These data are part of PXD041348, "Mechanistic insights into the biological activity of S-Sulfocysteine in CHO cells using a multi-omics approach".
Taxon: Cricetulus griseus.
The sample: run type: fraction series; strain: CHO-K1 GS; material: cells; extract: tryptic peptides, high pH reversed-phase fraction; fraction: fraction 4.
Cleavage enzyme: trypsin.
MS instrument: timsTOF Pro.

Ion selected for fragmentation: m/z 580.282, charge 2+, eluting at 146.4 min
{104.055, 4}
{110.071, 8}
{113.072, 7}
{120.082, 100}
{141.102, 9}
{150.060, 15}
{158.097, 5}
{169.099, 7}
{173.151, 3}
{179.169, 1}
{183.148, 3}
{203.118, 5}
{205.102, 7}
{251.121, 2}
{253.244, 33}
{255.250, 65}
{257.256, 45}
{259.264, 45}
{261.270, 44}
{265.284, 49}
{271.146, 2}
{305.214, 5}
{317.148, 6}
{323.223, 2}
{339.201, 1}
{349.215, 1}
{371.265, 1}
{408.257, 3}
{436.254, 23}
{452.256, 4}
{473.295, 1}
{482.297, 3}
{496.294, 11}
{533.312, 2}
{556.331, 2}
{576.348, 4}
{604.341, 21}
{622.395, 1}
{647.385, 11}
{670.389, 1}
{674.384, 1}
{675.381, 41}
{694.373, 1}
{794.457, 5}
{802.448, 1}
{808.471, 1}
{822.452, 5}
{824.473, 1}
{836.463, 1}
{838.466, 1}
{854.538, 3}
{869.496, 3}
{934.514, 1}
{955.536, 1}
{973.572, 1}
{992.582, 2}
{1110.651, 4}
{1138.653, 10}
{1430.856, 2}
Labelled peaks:
- 104.055: M immonium
- 120.082: F immonium
- 150.060: y1
- 305.214: tag ion
- 408.257: a1
- 436.254: b1
- 533.312: b2
- 576.348: a3
- 604.341: b3
- 647.385: a4
- 675.381: b4
- 794.457: a5
- 822.452: b5
What it could be:
  (+304.21)-MPAAFMGM - high
Explained intensity: 37% | Bonds covered: 6 of 7 | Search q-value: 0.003 | Observed mass: 1158.549 Da | Termini: one end was not made by the enzyme | Stretches of unproven order: M6-G7